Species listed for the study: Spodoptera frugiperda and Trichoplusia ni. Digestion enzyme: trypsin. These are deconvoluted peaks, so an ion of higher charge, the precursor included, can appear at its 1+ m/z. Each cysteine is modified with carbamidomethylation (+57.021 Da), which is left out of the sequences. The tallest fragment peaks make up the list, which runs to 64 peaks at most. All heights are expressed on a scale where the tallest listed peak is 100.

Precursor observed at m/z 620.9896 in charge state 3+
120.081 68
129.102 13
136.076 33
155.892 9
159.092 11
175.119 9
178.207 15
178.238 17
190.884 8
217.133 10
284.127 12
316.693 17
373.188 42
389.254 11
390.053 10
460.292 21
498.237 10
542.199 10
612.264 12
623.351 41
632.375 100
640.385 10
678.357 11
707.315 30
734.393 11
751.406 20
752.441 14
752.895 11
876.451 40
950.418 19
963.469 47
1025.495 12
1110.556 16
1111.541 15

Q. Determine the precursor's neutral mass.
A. The expression (m/z − 1.00728) × 3 evaluates to 1859.947 Da.

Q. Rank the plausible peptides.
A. KFIAYQFSDEPFQIK
Estimated probability: 0.99
Also possible: n/a

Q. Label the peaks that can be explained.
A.
632.375 → y5+
316.693 → y5++
876.451 → y7+
963.469 → y8+
1110.556 → y9+
389.254 → b3+
460.292 → b4+
623.351 → b5+
751.406 → b6+
129.102 → y1-H2O+
734.393 → b6-NH3+
373.188 → int(PFQ)
120.081 → imm(F)
136.076 → imm(Y)

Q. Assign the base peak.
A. Ion: y5+. m/z: 632.375. Corresponds to the last 5 residues (PFQIK), charge 1+.

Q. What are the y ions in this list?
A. y5, y7, y8 and y9.